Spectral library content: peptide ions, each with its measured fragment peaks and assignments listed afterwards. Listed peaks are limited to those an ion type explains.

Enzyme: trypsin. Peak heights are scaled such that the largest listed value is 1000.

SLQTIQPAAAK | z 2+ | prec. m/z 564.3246
173.128	1000 [a(2)],
457.278	872 [y(5)],
799.468	609 [y(8)],
101.071	453 [Imm-Q],
909.518	396 [y(9)-H2O],
568.311	327 [y(6)-NH3],
698.421	286 [y(7)],
201.122	265 [b(2)],
910.506	255 [b(9)],
927.528	253 [y(9)],
585.336	189 [y(6)],
218.150	128 [y(2)],
412.219	122 [b(4)-H2O],
212.103	117 [internal QT-H2O],
311.171	110 [b(3)-H2O],
329.184	109 [b(3)],
242.150	88 [internal LQ],
230.114	88 [internal QT],
430.231	81 [b(4)],
289.187	79 [y(3)],
343.198	73 [y(4)-NH3],
892.491	70 [b(9)-H2O],
653.363	47 [b(6)-H2O],
360.226	39 [y(4)],
215.139	30 [internal TI],
226.119	26 [internal QP]
Posterior probability: 99%

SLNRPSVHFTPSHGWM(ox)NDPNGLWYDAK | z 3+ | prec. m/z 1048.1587
3142.453	1000 [prec],
2079.948	517 [b(18)],
1063.522	329 [y(9)],
2015.950	305 [b(18)-CH4SO],
1139.597	272 [b(10)],
218.150	191 [y(2)],
2461.151	166 [b(22)],
891.482	149 [b(8)],
682.320	143 [y(5)],
129.101	131 [y(1)-H2O],
496.241	128 [y(4)],
1703.843	119 [b(15)],
1675.847	112 [a(15)],
1517.764	106 [b(14)],
159.091	106 [Imm-W],
2348.060	104 [b(21)],
2003.875	103 [y(17)],
1432.748	100 [a(13)],
2397.154	94 [b(22)-CH4SO],
2433.157	91 [a(22)],
333.177	89 [y(3)],
1460.735	82 [b(13)],
147.113	81 [y(1)],
2061.923	78 [b(18)-H2O],
110.071	76 [Imm-H],
754.422	75 [b(7)],
2924.336	73 [y(25)-H2O],
2291.041	64 [b(20)],
1850.876	62 [b(16)],
2861.331	62 [b(25)-CH4SO],
1442.729	60 [b(13)-H2O],
1939.878	60 [y(17)-CH4SO],
1964.917	59 [b(17)],
1121.583	53 [b(10)-H2O],
471.269	52 [b(4)],
1819.793	48 [y(15)],
1111.601	46 [a(10)],
2443.132	43 [b(22)-H2O],
1038.549	41 [b(9)],
1786.877	35 [b(16)-CH4SO],
1499.747	34 [b(14)-H2O],
2104.910	34 [y(18)],
1900.919	33 [b(17)-CH4SO],
136.076	30 [Imm-Y],
465.178	28 [internal WYD],
2284.061	28 [b(21)-CH4SO],
2647.215	27 [b(23)],
1305.670	26 [b(12)-H2O],
1323.687	25 [b(12)],
2330.059	24 [b(21)-H2O],
1178.550	23 [y(10)],
2227.036	23 [b(20)-CH4SO],
1985.864	22 [y(17)-H2O],
795.405	22 [y(6)],
2810.292	21 [b(24)],
1375.629	20 [y(12)-CH4SO],
322.153	18 [internal PSH],
1439.629	18 [y(12)],
568.289	18 [internal PSVHF],
2251.987	18 [y(19)],
2907.306	18 [b(25)-H2O],
1236.651	17 [b(11)],
1010.553	16 [a(9)],
863.491	16 [a(8)]
Posterior probability: 99%